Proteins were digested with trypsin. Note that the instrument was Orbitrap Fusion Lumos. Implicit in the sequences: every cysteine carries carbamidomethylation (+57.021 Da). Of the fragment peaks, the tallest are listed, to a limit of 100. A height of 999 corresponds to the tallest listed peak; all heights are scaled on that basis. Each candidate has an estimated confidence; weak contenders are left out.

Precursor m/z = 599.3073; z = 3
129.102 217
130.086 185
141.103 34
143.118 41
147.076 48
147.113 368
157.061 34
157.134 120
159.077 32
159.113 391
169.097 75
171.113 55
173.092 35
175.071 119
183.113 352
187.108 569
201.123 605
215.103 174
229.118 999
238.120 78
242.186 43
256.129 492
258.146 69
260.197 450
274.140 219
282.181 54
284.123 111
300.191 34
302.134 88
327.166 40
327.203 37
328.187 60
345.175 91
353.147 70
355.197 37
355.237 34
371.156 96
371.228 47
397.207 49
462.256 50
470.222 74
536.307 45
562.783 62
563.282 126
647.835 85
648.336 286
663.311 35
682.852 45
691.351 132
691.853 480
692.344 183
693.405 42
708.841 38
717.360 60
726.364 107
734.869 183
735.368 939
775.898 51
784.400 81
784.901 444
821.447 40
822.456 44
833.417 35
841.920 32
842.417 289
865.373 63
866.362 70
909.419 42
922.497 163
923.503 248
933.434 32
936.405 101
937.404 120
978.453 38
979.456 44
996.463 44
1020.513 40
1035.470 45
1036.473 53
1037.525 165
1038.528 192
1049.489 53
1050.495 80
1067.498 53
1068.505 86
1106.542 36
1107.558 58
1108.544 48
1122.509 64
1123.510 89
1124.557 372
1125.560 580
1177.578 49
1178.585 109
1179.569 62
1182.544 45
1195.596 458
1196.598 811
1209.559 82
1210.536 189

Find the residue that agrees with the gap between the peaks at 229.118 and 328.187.
Peak-to-peak difference 99.069; matches valine (V), residue mass 99.068.

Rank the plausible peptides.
{"LDVSSVASDTERFELK": 0.99}

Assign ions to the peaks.
147.11 → y1+ +K
260.20 → y2+ +L
536.31 → y4+ +FE
821.45 → y6+ +ER
922.50 → y7+ +T
1037.53 → y8+ +D
1124.56 → y9+ +S
562.78 → y9++
1195.60 → y10+ +A
647.84 → y11++ +V
691.35 → y12++ +S
734.87 → y13++ +S
784.40 → y14++ +V
841.92 → y15++ +D
229.12 → b2+ +LD
328.19 → b3+ +V
129.10 → y1-H2O+
130.09 → y1-NH3+
242.19 → y2-H2O+
371.23 → y3-H2O+
1106.54 → y9-H2O+
1177.58 → y10-H2O+
397.21 → b4-H2O+
201.12 → a2+
300.19 → a3+
256.13 → internal VSS-H2O
258.15 → internal SVA
274.14 → internal VSS
284.12 → internal DVS-H2O
302.13 → internal DVS
345.18 → internal SSVA
1038.53 → y8+ iso1